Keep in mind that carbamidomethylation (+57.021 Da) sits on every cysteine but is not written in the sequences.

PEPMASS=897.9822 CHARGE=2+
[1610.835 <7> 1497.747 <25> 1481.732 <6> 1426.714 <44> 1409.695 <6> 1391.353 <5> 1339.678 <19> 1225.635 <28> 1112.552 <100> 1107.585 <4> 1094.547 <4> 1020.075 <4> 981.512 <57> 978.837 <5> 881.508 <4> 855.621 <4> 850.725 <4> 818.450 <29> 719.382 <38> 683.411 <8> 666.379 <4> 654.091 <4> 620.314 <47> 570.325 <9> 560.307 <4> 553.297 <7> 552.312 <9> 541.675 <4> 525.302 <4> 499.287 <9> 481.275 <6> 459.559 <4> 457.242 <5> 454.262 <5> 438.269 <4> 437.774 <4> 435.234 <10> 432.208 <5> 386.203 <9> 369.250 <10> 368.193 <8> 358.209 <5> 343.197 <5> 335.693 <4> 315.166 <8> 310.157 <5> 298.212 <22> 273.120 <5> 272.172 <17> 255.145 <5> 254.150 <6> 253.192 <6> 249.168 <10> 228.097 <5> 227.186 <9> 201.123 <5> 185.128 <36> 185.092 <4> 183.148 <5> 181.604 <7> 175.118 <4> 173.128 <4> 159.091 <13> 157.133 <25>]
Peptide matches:
  AIIASNIMYVVGQYPR [near certain]
Elemental formula: C82H131N21O22S
Calculated monoisotopic mass: 1793.9498 Da
Protein match: Exportin-1 (emb, Q9TVM2)
Protein positions: 530-545
Organism: Drosophila melanogaster
Observed mass: 1793.950 Da
Peak assignments:
[1610.835 <7>[y14] 1497.747 <25>[y13] 1481.732 <6>[?] 1426.714 <44>[y12] 1409.695 <6>[y12-NH3] 1391.353 <5>[?] 1339.678 <19>[y11] 1225.635 <28>[y10] 1112.552 <100>[y9] 1107.585 <4>[?] 1094.547 <4>[?] 1020.075 <4>[?] 981.512 <57>[y8] 978.837 <5>[?] 881.508 <4>[?] 855.621 <4>[?] 850.725 <4>[?] 818.450 <29>[y7] 719.382 <38>[y6] 683.411 <8>[b7] 666.379 <4>[b7-NH3] 654.091 <4>[?] 620.314 <47>[y5] 570.325 <9>[b6] 560.307 <4>[?] 553.297 <7>[b6-NH3] 552.312 <9>[b6-H2O] 541.675 <4>[?] 525.302 <4>[?] 499.287 <9>[?] 481.275 <6>[?] 459.559 <4>[?] 457.242 <5>[?] 454.262 <5>[?] 438.269 <4>[b5-H2O] 437.774 <4>[?] 435.234 <10>[y3] 432.208 <5>[?] 386.203 <9>[IASN internal] 369.250 <10>[b4] 368.193 <8>[?] 358.209 <5>[?] 343.197 <5>[?] 335.693 <4>[?] 315.166 <8>[SNI internal] 310.157 <5>[?] 298.212 <22>[b3] 273.120 <5>[ASN internal] 272.172 <17>[y2] 255.145 <5>[y2-NH3] 254.150 <6>[?] 253.192 <6>[?] 249.168 <10>[?] 228.097 <5>[?] 227.186 <9>[?] 201.123 <5>[?] 185.128 <36>[b2] 185.092 <4>[?] 183.148 <5>[?] 181.604 <7>[?] 175.118 <4>[y1] 173.128 <4>[?] 159.091 <13>[?] 157.133 <25>[a2]]

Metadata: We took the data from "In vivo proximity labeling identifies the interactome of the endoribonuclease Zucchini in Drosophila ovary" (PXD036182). Species sampled: Drosophila melanogaster. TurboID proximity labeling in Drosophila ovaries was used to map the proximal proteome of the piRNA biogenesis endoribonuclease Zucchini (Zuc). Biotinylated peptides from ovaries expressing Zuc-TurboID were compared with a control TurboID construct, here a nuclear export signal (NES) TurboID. Recorded for this sample: material: ovary; extract: streptavidin-enriched biotinylated peptides. Protease used: trypsin. Instrument = Orbitrap Eclipse; fragmentation = HCD.